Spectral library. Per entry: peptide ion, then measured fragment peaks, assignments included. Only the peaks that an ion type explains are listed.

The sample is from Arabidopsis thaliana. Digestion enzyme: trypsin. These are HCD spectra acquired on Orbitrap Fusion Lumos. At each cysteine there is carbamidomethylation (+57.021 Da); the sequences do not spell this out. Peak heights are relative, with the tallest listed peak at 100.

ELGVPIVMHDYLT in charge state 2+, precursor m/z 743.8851
1) 136.076 35 Imm-Y
2) 215.139 62 a2
3) 225.124 87 b2-18
4) 243.134 36 b2
5) 254.150 47 GVP internal
6) 282.145 28 b3-18
7) 300.156 100 b3
8) 310.213 22 VPI internal
9) 371.230 37 a4
10) 384.134 18 MHD internal
11) 399.224 11 b4
12) 416.158 12 HDY internal
13) 441.253 10 PIVM internal
14) 483.204 13 VMHD internal
15) 529.242 13 HDYL internal
16) 547.198 13 MHDY internal
17) 578.312 27 PIVMH internal
18) 648.301 30 y5
19) 693.340 54 PIVMHD internal
20) 779.343 15 y6
21) 878.410 14 y7
22) 1070.542 8 y9-18
23) 1088.544 97 y9
Confidence: 99%